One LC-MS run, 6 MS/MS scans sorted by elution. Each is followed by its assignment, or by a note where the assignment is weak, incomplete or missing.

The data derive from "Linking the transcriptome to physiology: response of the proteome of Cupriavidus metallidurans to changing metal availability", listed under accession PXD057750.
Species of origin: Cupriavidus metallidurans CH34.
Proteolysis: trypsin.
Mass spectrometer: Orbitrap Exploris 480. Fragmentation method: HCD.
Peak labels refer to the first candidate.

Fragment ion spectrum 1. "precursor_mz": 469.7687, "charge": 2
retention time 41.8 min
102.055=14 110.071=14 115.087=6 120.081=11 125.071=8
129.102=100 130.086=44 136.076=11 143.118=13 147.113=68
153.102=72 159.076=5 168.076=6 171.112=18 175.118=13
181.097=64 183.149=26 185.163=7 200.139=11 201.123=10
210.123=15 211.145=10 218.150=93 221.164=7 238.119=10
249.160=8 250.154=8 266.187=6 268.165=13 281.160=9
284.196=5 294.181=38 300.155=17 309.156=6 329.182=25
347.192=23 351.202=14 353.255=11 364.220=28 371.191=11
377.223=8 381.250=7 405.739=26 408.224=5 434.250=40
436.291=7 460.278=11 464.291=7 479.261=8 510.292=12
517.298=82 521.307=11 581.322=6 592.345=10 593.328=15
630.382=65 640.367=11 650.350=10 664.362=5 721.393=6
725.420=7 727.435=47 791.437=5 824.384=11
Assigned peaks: 129.10 [y1-H2O+], 218.15 [y2+], 517.30 [y5+], 153.10 [T(-h2o)P-CO internal], 147.11 [y1+], 630.38 [y6+], 181.10 [T(-h2o)P internal], 727.44 [y7+], 130.09 [y1-NH3+], 434.25 [y9++], 294.18 [T(-h2o)PL internal], 364.22 [y7++], 405.74 [y8++], 183.15 [PL-CO internal], 329.18 [y3-H2O+], 347.19 [y3+], 171.11 [LG internal], 300.16 [GIE internal], 351.20 [GT(-h2o)PL internal], 102.06 [imm E], 268.17 [PLG internal], 143.12 [LG-CO internal], 510.29 [PLGIE internal], 460.28 [y4+], 371.19 [GIEA internal], 200.14 [y2-H2O+], 238.12 [GT(-h2o)P internal], 211.15 [PL internal], 201.12 [y2-NH3+], 592.35 [b7+], 281.16 [a4+], 479.26 [b6+], 381.25 [PLGI internal], 721.39 [b8+], 309.16 [b4+], 284.20 [LGI internal]
Best hit: AGT(-h2o)PLGIEAK
Assignment confidence: 90%

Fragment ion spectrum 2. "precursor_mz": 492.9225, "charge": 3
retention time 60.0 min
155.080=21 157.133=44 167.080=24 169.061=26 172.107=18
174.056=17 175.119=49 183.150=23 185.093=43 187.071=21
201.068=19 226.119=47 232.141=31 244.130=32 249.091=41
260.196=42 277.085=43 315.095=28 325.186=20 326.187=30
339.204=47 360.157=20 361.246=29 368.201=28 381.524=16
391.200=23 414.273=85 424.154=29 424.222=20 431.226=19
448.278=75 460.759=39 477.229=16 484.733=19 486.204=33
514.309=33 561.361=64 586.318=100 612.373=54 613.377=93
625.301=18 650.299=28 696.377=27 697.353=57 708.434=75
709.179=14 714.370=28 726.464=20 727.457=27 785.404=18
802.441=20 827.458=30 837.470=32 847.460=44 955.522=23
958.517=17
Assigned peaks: 586.32 [y6+], 414.27 [y4+], 697.35 [y7-NH3+], 260.20 [y2+], 827.46 [y8+], 368.20 [y10+++], 714.37 [y7+], 650.30 [b5+], 955.52 [y9+]
Best hit: MDKFQIQGN(deam)GPLK
Assignment confidence: 98%

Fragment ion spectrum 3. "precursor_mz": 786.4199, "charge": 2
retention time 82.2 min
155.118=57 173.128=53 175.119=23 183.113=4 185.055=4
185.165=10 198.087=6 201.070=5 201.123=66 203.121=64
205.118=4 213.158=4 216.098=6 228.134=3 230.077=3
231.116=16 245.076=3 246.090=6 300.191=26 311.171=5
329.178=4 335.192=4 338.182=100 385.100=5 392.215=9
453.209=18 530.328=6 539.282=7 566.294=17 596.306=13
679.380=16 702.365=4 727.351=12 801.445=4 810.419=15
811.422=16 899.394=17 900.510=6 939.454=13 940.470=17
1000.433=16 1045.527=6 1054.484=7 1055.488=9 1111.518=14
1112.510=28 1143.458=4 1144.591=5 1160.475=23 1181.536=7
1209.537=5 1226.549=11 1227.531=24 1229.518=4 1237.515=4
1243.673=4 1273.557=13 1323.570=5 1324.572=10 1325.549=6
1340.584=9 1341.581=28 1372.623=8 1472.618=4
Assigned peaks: 201.12 [b2+], 173.13 [a2+], 175.12 [y1+], 392.22 [y7-H2O++], 900.51 [y8+], 216.10 [SGA internal], 530.33 [y4+], 198.09 [SGA-H2O internal], 311.17 [b4-H2O+], 801.45 [y7+], 183.11 [b2-H2O+], 329.18 [b4+]
Best hit: LSGADEVVVGN(deam)EIIR
Assignment confidence: 98%

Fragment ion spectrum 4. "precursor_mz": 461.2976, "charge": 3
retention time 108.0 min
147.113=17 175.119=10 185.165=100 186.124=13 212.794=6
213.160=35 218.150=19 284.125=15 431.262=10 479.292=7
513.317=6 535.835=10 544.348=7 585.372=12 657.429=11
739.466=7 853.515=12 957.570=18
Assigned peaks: 185.17 [a2+], 213.16 [b2+], 218.15 [y2+], 957.57 [y8+], 147.11 [y1+], 585.37 [y10++], 657.43 [y6+], 431.26 [y4+], 535.84 [y9++], 544.35 [y5+], 479.29 [y8++]
Best hit: VLVIDK(cam)ILNVAK
Assignment confidence: 70%

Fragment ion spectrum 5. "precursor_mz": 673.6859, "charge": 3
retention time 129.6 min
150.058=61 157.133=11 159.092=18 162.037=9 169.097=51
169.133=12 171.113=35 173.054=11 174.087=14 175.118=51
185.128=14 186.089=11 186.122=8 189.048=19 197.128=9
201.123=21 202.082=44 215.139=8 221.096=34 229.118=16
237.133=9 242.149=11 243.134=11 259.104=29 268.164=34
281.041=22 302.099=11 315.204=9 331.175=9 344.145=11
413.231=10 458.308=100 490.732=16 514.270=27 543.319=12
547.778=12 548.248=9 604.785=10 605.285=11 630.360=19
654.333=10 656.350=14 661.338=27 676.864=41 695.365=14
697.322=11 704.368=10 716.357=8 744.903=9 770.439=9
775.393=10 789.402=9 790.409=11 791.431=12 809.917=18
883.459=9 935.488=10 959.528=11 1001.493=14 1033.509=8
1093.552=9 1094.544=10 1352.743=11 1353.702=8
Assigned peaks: 175.12 [y1+], 514.27 [y4+], 661.34 [y5+], 1001.49 [y9+], 173.05 [b2+], 413.23 [y3+], 789.40 [y7+], 331.18 [y5++]
Best hit: GDVLNVHVLAPDGAFTTHR
Assignment confidence: 60%

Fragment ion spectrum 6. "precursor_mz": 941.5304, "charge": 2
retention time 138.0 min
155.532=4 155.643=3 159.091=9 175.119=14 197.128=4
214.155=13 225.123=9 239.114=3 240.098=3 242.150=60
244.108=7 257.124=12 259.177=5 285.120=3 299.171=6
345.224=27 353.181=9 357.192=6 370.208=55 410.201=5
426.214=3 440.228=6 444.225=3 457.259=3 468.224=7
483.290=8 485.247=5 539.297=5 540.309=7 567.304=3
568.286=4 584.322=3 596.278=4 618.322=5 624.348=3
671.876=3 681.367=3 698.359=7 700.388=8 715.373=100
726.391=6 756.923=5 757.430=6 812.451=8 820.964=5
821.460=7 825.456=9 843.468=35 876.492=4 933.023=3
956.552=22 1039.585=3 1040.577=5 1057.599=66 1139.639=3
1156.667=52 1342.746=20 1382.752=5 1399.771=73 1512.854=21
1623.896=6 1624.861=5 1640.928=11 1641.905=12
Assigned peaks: 715.37 [y7+], 1399.77 [y13+], 1057.60 [y10+], 242.15 [b2+], 370.21 [b3+], 1156.67 [y11+], 843.47 [y8+], 345.22 [y3+], 956.55 [y9+], 1512.85 [y14+], 1342.75 [y12+], 175.12 [y1+], 214.16 [a2+], 257.12 [QQ internal], 159.09 [imm W], 353.18 [b3-NH3+], 225.12 [b2-NH3+], 825.46 [b7+], 812.45 [y15-NH3++], 700.39 [y13++], 483.29 [b4+], 821.46 [y15++ isotope], 244.11 [GW internal], 540.31 [b5+], 299.17 [QIG internal], 357.19 [IGW internal], 726.39 [b6+], 1623.90 [y15-NH3+], 757.43 [y14++ isotope], 756.92 [y14++], 820.96 [y15++], 1040.58 [y10-NH3+], 1382.75 [y13-NH3+], 618.32 [y6+], 485.25 [QIGW internal], 671.88 [y12++], 444.23 [GWVT internal], 1039.59 [b9+], 933.02 [p-NH3++], 1139.64 [y11-NH3+]
Best hit: LQQIGWVTLKPGTDAVR
Assignment confidence: 99%